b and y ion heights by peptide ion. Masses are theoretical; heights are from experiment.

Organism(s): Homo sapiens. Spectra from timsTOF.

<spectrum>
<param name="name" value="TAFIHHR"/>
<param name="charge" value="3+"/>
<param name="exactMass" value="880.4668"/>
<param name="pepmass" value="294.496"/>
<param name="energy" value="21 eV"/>
<peaks>
<p mz="312.178" intensity="52.9" label="y2"/>
<p mz="355.198" intensity="88.2" label="y5++"/>
<p mz="390.717" intensity="100.0" label="y6++"/>
<p mz="449.237" intensity="57.5" label="y3"/>
<p mz="562.321" intensity="45.1" label="y4"/>
<p mz="709.389" intensity="21.6" label="y5"/>
</peaks>
</spectrum>

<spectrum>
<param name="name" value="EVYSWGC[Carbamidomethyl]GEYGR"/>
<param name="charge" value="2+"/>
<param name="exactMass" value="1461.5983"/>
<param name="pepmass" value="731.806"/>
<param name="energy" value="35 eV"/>
<peaks>
<p mz="229.118" intensity="31.5" label="b2"/>
<p mz="232.140" intensity="40.2" label="y2"/>
<p mz="392.182" intensity="15.7" label="b3"/>
<p mz="395.204" intensity="26.9" label="y3"/>
<p mz="479.214" intensity="15.4" label="b4"/>
<p mz="524.246" intensity="27.6" label="y4"/>
<p mz="581.268" intensity="29.4" label="y5"/>
<p mz="665.293" intensity="20.3" label="b5"/>
<p mz="722.314" intensity="14.7" label="b6"/>
<p mz="741.298" intensity="39.2" label="y6"/>
<p mz="798.320" intensity="100.0" label="y7"/>
<p mz="882.345" intensity="31.1" label="b7"/>
<p mz="984.399" intensity="24.8" label="y8"/>
<p mz="1068.409" intensity="14.0" label="b9"/>
<p mz="1071.431" intensity="42.0" label="y9"/>
<p mz="1234.495" intensity="22.7" label="y10"/>
</peaks>
</spectrum>

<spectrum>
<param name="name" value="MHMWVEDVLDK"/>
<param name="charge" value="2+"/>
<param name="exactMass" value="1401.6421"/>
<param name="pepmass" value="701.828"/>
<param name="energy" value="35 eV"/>
<peaks>
<p mz="262.140" intensity="100.0" label="y2"/>
<p mz="269.107" intensity="82.2" label="b2"/>
<p mz="375.224" intensity="40.8" label="y3"/>
<p mz="400.147" intensity="61.5" label="b3"/>
<p mz="474.292" intensity="62.7" label="y4"/>
<p mz="586.227" intensity="30.2" label="b4"/>
<p mz="589.319" intensity="67.4" label="y5"/>
<p mz="685.295" intensity="20.7" label="b5"/>
<p mz="718.362" intensity="24.3" label="y6"/>
<p mz="817.430" intensity="14.8" label="y7"/>
<p mz="929.364" intensity="44.4" label="b7"/>
<p mz="1003.509" intensity="30.8" label="y8"/>
<p mz="1028.433" intensity="49.1" label="b8"/>
<p mz="1134.550" intensity="49.7" label="y9"/>
<p mz="1141.517" intensity="24.9" label="b9"/>
</peaks>
</spectrum>

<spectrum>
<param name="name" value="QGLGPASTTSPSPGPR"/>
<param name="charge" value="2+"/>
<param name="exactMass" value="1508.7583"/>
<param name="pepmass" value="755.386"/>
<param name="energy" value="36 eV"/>
<peaks>
<p mz="299.171" intensity="64.2" label="b3"/>
<p mz="329.193" intensity="79.8" label="y3"/>
<p mz="356.193" intensity="84.3" label="b4"/>
<p mz="426.246" intensity="68.7" label="y4"/>
<p mz="524.283" intensity="29.1" label="b6"/>
<p mz="610.331" intensity="23.1" label="y6"/>
<p mz="611.315" intensity="93.3" label="b7"/>
<p mz="697.363" intensity="53.0" label="y7"/>
<p mz="712.362" intensity="26.9" label="b8"/>
<p mz="798.410" intensity="100.0" label="y8"/>
<p mz="813.410" intensity="56.0" label="b9"/>
<p mz="899.458" intensity="24.6" label="y9"/>
<p mz="900.442" intensity="37.3" label="b10"/>
<p mz="986.490" intensity="75.4" label="y10"/>
<p mz="1057.527" intensity="44.8" label="y11"/>
<p mz="1084.527" intensity="91.8" label="b12"/>
<p mz="1154.580" intensity="56.7" label="y12"/>
<p mz="1211.601" intensity="40.3" label="y13"/>
</peaks>
</spectrum>

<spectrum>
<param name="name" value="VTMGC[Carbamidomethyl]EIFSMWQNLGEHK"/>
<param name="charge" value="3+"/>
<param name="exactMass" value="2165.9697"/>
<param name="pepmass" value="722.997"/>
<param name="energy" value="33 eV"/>
<peaks>
<p mz="284.172" intensity="38.4" label="y2"/>
<p mz="389.185" intensity="34.0" label="b4"/>
<p mz="413.214" intensity="64.2" label="y3"/>
<p mz="470.236" intensity="81.7" label="y4"/>
<p mz="506.254" intensity="23.3" label="y8++"/>
<p mz="549.216" intensity="100.0" label="b5"/>
<p mz="571.774" intensity="25.8" label="y9++"/>
<p mz="583.320" intensity="46.5" label="y5"/>
<p mz="688.824" intensity="54.7" label="y11++"/>
<p mz="697.363" intensity="45.9" label="y6"/>
<p mz="745.366" intensity="40.9" label="y12++"/>
<p mz="791.343" intensity="43.4" label="b7"/>
<p mz="809.888" intensity="18.2" label="y13++"/>
<p mz="825.421" intensity="40.9" label="y7"/>
<p mz="889.903" intensity="37.7" label="y14++"/>
<p mz="918.414" intensity="55.3" label="y15++"/>
<p mz="983.934" intensity="73.6" label="y16++"/>
<p mz="1011.501" intensity="69.8" label="y8"/>
<p mz="1025.443" intensity="51.6" label="b9"/>
<p mz="1034.458" intensity="79.2" label="y17++"/>
<p mz="1142.541" intensity="36.5" label="y9"/>
<p mz="1229.573" intensity="20.1" label="y10"/>
<p mz="1489.726" intensity="30.2" label="y12"/>
</peaks>
</spectrum>